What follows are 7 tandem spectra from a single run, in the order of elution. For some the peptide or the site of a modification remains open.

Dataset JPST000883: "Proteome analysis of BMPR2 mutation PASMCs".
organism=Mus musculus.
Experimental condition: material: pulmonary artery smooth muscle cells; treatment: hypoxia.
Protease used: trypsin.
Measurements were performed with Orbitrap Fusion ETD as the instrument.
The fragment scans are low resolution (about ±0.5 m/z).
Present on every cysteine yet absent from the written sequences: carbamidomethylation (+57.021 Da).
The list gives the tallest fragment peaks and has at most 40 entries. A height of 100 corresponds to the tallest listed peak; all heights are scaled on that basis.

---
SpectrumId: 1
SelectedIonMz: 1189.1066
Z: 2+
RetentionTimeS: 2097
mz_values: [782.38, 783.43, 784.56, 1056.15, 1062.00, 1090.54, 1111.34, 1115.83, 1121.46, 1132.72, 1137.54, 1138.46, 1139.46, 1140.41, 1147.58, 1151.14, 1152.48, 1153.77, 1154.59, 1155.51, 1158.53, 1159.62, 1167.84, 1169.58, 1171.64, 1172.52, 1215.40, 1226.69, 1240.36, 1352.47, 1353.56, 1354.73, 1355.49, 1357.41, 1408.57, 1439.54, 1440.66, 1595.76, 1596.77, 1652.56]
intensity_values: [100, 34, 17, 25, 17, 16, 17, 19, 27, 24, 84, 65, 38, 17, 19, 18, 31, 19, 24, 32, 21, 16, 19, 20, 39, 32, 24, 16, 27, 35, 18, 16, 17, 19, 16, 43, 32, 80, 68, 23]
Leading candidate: VGVIKEVNVSPCPTDPCQLHK
How sure: 0.90
Lower-ranked matches: nothing close
Elemental formula: C102H169N29O32S2 | Calculated monoisotopic mass: 2376.1930 Da | Mass error: +2.4 ppm | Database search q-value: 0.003 | Taxon: Mus musculus
Annotation: 782.38: y6 | 783.43: y6 M+1 | 1111.34: y19 2+ | 1352.47: y11 | 1353.56: y11 M+1 | 1439.54: y12 | 1440.66: y12 M+1 | 1595.76: b15 | 1596.77: b15 M+1 | 1652.56: y14

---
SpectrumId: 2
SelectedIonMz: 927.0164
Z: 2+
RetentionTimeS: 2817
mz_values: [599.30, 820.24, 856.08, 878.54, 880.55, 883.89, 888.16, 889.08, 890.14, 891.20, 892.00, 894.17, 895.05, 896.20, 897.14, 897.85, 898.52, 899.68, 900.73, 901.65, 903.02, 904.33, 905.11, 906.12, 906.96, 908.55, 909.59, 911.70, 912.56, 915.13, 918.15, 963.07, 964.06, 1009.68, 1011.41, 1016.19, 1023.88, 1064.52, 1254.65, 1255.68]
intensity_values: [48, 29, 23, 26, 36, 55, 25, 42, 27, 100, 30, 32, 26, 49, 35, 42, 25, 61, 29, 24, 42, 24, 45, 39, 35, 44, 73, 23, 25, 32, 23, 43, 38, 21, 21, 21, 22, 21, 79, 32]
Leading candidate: LTRLDLSENQIQGIPR
How sure: 0.60
Lower-ranked matches: other (confidence 0.40)
Annotation: 599.30: b5 | 820.24: y14 2+ | 918.15: prec-H2O 2+ | 1254.65: y11 | 1255.68: y11 M+1

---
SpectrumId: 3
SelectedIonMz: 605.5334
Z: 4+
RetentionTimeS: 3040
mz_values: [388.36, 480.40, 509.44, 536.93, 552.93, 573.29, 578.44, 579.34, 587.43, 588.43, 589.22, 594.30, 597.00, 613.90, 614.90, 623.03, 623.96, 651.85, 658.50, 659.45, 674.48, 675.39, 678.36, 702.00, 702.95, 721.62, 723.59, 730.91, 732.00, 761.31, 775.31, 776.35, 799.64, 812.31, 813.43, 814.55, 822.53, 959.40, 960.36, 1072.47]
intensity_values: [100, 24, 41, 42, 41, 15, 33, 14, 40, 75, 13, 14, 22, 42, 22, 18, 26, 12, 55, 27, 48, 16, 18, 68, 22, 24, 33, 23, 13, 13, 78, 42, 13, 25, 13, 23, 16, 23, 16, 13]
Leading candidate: (+42.01)-MNHTSQAFITAASGGQPPNYER
How sure: 0.90
Lower-ranked matches: nothing close
Elemental formula: C103H155N31O35S | Calculated monoisotopic mass: 2418.1023 Da | Mass error: +0.9 ppm | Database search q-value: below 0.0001 | Taxon: Mus musculus
Annotation: 388.36: y6 2+ | 480.40: b8 2+ | 509.44: y9 2+ | 536.93: b9 2+ | 552.93: y10 2+ | 587.43: b10 2+ | 588.43: y11 2+ | 623.03: b11 2+ | 623.96: y12 2+ | 658.50: b12 2+ | 674.48: y13 2+ | 678.36: y5 | 702.00: b13 2+ | 775.31: y6 | 776.35: y6 M+1 | 812.31: b7 | 813.43: b7 M+1 | 959.40: b8 | 1072.47: b9

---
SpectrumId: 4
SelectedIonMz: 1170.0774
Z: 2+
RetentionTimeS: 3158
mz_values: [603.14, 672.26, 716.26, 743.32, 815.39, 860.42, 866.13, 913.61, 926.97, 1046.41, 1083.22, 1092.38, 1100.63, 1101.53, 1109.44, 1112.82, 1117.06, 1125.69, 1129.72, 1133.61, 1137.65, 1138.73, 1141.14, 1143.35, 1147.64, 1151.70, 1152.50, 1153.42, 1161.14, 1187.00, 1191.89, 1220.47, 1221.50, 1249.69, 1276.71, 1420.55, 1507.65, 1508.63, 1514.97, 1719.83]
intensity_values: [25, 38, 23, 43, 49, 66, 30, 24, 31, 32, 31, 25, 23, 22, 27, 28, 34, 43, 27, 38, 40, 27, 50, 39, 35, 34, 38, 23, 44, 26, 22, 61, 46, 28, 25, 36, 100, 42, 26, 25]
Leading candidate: QNYVDLVSSLSSSSEAPSQGKR
How sure: 0.90
Lower-ranked matches: nothing close
Elemental formula: C97H159N29O38 | Calculated monoisotopic mass: 2338.1401 Da | Mass error: +0.1 ppm | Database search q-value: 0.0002 | Taxon: Mus musculus
Annotation: 603.14: b5-NH3 | 672.26: y6 | 716.26: b6-NH3 | 743.32: y7 | 815.39: b7-NH3 | 860.42: y17 2+ | 1046.41: y10 | 1133.61: y11 | 1161.14: prec-H2O 2+ | 1220.47: y12 | 1221.50: y12 M+1 | 1420.55: y14 | 1507.65: y15 | 1508.63: y15 M+1 | 1719.83: y17

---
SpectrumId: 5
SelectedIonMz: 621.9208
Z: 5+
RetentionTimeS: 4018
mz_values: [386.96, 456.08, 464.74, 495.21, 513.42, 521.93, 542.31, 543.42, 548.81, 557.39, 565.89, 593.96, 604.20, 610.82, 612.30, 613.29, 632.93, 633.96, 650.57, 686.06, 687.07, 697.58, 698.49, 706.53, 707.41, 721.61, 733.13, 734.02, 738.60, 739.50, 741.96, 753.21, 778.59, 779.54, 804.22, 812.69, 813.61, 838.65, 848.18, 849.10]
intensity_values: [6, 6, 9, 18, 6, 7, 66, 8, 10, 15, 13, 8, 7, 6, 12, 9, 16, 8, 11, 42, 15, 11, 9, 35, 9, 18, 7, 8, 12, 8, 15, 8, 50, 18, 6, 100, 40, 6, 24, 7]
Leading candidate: YGKDATNVGDEGGFAPNILENKEALELLK
How sure: 0.90
Lower-ranked matches: nothing close
Elemental formula: C137H217N35O47 | Calculated monoisotopic mass: 3104.5666 Da | Mass error: +0.3 ppm | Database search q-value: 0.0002 | Taxon: Mus musculus
Annotation: 542.31: y14 3+ | 565.89: y15 3+ | 593.96: y10 2+ | 632.93: b13 2+ | 650.57: y11 2+ | 706.53: b14 2+ | 741.96: b15 2+ | 753.21: y21 3+ | 812.69: y14 2+ | 848.18: y15 2+

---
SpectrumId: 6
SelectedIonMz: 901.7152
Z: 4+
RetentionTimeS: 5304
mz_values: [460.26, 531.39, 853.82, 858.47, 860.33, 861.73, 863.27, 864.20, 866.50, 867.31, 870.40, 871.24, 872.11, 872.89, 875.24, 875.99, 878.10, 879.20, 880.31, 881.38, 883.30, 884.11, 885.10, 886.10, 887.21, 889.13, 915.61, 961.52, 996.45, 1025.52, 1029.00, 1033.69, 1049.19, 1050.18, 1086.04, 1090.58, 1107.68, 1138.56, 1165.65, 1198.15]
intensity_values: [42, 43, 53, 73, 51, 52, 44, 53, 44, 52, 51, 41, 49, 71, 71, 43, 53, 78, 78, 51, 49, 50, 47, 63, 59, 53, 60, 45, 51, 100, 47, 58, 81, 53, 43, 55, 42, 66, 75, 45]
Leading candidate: ISATSIFFESMPYKLNPQTGLIDYDQLALTAR
How sure: 0.90
Lower-ranked matches: nothing close
Elemental formula: C164H255N39O50S | Calculated monoisotopic mass: 3602.8331 Da | Mass error: -0.4 ppm | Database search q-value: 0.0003 | Taxon: Mus musculus
Annotation: 460.26: y4 | 531.39: y5 | 858.47: b15 2+ | 867.31: b8 | 915.61: b16 2+ | 996.45: b9 | 1165.65: y10

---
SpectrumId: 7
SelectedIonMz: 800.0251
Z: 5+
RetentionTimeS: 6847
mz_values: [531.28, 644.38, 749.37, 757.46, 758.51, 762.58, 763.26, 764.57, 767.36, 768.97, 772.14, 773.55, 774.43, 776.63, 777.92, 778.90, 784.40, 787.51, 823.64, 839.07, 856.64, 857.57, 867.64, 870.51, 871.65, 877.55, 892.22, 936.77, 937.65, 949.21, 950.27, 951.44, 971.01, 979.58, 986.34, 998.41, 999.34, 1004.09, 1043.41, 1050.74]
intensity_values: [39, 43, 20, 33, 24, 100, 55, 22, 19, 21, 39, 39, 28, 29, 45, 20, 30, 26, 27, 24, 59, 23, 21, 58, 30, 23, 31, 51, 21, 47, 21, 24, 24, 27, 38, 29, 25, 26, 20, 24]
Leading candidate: SLLGKDVLFLKDCVGPEVENACANPAAGTVILLENLR
How sure: 0.90
Lower-ranked matches: nothing close
Elemental formula: C175H291N47O55S2 | Calculated monoisotopic mass: 3995.0860 Da | Mass error: +0.8 ppm | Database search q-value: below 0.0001 | Taxon: Mus musculus
Annotation: 531.28: y4 | 644.38: y5 | 757.46: y6 | 762.58: b21 3+ | 776.63: y15 2+ | 823.64: b15 2+ | 856.64: y16 2+ | 870.51: y7 | 871.65: y7 M+1 | 892.22: y17 2+ | 936.77: b17 2+ | 949.21: y18 2+ | 971.01: y27 3+ | 986.34: b18 2+ | 1050.74: b19 2+